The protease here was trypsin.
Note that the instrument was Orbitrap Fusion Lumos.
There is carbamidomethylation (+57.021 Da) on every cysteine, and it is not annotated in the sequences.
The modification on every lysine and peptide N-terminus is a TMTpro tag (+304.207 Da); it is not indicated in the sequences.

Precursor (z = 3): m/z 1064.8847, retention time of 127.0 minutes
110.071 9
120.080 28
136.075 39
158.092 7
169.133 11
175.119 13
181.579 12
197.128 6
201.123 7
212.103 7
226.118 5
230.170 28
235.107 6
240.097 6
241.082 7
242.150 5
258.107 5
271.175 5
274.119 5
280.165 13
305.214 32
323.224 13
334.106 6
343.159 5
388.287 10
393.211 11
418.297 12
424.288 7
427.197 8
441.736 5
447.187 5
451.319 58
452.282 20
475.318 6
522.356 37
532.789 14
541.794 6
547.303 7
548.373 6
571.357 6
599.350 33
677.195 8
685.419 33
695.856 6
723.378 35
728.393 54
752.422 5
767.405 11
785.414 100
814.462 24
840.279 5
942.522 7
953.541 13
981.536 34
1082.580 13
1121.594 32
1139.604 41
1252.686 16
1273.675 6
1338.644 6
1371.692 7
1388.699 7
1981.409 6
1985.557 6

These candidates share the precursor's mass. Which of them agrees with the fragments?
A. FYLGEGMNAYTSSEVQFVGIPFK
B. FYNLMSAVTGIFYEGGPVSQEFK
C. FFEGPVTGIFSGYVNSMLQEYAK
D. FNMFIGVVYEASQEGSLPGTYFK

Pick C, FFEGPVTGIFSGYVNSMLQEYAK. Matched b and y ions per candidate: 2 for A, 5 for B, 14 for C and 2 for D.

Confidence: fairly high, 90%
Fragment annotation: 120.08 immonium F; 136.08 immonium Y; 169.13 internal-PV-CO; 197.13 internal-PV; 201.12 internal-VT; 235.11 internal-FS; 240.10 internal-QE-H2O; 242.15 internal-LQ; 258.11 internal-QE; 305.21 intact tag; 424.29 a1; 451.32 y1; 452.28 b1; 522.36 y2; 571.36 a2; 599.35 b2; 685.42 y3; 728.39 b3; 767.41 b4-H2O; 785.41 b4; 814.46 y4; 942.52 y5; 953.54 a6; 981.54 b6; 1082.58 b7; 1121.59 b8-H2O; 1139.60 b8; 1252.69 b9; 1273.68 y8